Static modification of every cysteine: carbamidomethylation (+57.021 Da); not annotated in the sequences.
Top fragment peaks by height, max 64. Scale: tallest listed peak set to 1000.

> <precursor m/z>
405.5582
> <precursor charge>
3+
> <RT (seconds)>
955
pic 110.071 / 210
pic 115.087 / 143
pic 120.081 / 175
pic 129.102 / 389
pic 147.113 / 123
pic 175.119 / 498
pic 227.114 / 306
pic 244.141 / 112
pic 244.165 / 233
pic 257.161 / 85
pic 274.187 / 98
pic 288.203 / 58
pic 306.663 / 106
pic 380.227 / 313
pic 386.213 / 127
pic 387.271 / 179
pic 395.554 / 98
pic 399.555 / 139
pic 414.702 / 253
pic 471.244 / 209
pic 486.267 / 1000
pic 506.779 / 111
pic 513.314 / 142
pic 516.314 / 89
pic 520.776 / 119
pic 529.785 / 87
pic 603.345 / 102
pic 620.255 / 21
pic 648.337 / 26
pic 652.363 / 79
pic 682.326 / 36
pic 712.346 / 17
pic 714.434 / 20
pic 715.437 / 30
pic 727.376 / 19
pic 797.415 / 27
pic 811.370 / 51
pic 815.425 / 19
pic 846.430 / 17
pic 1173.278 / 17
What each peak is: 175.119 -> y1 +R, 274.187 -> y2 +V, 387.271 -> y3 +L, 516.314 -> y4 +E, 603.345 -> y5 +S, 380.227 -> y6++ +R, 486.267 -> y8++ +PD, 244.141 -> b2 +SR, 306.663 -> b5++ +PDR, 414.702 -> b7++ +SE, 471.244 -> b8++ +L, 520.776 -> b9++ +V, 257.161 -> y2-NH3, 227.114 -> b2-NH3, 682.326 -> b6-NH3, 811.370 -> b7-NH3, 399.555 -> precursor-H2O+++
Candidates:
- SRPDRSELVR (99%)
Calculated monoisotopic mass: 1213.6527 Da
Intensity explained: 63%
Backbone bonds with an ion: 7 of 9
Protein match: Myocardin-related transcription factor B (MRTFB, Q9ULH7)
Protein's organism: Homo sapiens
Precursor neutral mass: 1213.653 Da

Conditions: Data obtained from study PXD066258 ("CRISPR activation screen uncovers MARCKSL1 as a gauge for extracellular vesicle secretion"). Species: Homo sapiens. The peptides result from digestion with trypsin. Fragmented by HCD.